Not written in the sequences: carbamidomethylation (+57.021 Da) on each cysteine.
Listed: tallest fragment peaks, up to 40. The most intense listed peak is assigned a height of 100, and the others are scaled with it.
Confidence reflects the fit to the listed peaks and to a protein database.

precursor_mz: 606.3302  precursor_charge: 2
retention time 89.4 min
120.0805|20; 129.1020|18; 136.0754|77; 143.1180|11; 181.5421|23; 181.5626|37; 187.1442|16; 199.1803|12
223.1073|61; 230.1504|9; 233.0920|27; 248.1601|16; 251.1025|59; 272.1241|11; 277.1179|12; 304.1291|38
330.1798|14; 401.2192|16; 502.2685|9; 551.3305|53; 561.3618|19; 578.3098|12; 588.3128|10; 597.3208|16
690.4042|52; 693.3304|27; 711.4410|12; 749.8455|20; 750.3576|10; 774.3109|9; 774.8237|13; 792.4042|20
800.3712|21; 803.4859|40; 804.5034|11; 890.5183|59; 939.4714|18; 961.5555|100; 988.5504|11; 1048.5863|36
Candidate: YSASLESLLTK, 99%
Modified residues: none | Error: +1.1 ppm | Matched intensity: 59% | Backbone bonds with an ion: 7 of 10 | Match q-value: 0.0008 | Residues the ladder does not order: S7-L9, T10-K11
What each peak is: 129.10 (y1-H2O) | 136.08 (imm. Y) | 223.11 (a2) | 230.15 (y2-H2O) | 233.09 (b2-H2O) | 248.16 (y2) | 251.10 (b2) | 304.13 (b3-H2O) | 561.36 (y5) | 597.32 (precursor-H2O²⁺) | 690.40 (y6) | 803.49 (y7) | 890.52 (y8) | 961.56 (y9) | 1048.59 (y10)

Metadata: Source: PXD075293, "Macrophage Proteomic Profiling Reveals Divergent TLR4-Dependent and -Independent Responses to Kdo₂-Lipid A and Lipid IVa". Sampled organism(s): Mus musculus. Experimental condition: strain: immortalized bone-marrow-derived macrophages (iBMDM); material: cells; genotype: wild type; treatment: Pam3CSK4 priming then transfected Kdo2-lipid A (double stimulation); time: 6 h priming then 24 h transfection. The peptides come from proteins digested with trypsin. The fragmentation method was HCD, and the measurements were made on LTQ Orbitrap Elite.